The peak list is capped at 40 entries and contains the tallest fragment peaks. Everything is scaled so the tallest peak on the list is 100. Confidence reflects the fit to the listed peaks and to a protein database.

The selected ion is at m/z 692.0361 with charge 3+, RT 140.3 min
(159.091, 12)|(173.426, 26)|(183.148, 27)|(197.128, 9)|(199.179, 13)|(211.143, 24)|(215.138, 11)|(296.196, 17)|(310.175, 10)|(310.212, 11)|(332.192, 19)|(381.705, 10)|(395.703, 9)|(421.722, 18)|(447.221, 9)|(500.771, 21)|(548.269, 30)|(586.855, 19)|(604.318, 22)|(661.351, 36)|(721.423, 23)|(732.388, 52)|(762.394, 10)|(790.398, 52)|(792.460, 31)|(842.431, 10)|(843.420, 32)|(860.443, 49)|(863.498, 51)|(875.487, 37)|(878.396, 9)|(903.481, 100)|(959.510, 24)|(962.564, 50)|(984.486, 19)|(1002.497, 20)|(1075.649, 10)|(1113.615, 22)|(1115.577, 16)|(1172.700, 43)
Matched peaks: y3 +GQK 332.19, y4 +D 447.22, y5 +T 548.27, y6 +L 661.35, y7 +A 732.39, y8 +Q 860.44, y9 +V 959.51, b2 +IT 215.14, b9 1002.50, b10 +L 1115.58, y8-H2O 842.43, y8-NH3 843.42, y8-H2O++ 421.72, b2-H2O 197.13, b3-H2O 296.20, b9-H2O 984.49
Top hit: ITVLTTEDELVQALTDGQK (near certain)
Molecular formula: C89H152N22O34
Intensity explained: 37%
Measured neutral mass: 2073.086 Da
Residues the ladder does not order: I1-T2, V3-E9, G17-K19
Probably mixed in: RYVQGWLPIVAAAQLVYK (3+), giving y2 310.18, b5 604.32, y6 721.42, b6 790.40, y7 792.46, y8 863.50, b7 903.48, y9 962.56, y10 1075.65, b9 1113.62, y11 1172.70

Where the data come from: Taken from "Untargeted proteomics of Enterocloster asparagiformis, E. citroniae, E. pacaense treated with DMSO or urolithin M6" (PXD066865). The sample: material: cell lysate; treatment: vehicle (DMSO); time: 4 h. Proteins were digested with trypsin. MS instrument: Orbitrap Fusion.